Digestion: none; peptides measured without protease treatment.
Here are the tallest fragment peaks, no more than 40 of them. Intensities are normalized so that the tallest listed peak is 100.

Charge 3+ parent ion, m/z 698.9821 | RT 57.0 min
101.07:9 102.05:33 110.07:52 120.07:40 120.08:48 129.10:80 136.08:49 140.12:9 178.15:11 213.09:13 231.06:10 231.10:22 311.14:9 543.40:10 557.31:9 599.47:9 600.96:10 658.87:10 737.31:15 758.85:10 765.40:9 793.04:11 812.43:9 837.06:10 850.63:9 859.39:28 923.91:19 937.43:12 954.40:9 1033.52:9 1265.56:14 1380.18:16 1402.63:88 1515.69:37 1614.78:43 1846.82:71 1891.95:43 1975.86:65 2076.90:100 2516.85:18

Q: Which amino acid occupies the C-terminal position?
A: Residue: threonine (T).

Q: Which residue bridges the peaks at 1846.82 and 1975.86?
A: Subtraction gives 129.04, which matches the residue mass of glutamate (E) (129.04).

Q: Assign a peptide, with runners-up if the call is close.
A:
1. DDSQKYLSDNVHLVCEET (near certain)

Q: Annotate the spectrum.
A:
b12	1402.63
b16	1846.82
b17	1975.86
imm. H	110.07
imm. Y	136.08
b14	1614.78
y1	120.07
b13	1515.69
y1-H2O	102.05
b15 2+	859.39
y2-H2O	231.10
b16 2+	923.91
b6	737.31
b11	1265.56
b8	937.43
b2	231.06
imm. Q	101.07

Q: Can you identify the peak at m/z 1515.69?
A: m/z 1515.69 is labelled b13, which refers to the first 13 residues (DDSQKYLSDNVHL), charge 1+.

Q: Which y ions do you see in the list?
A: y1.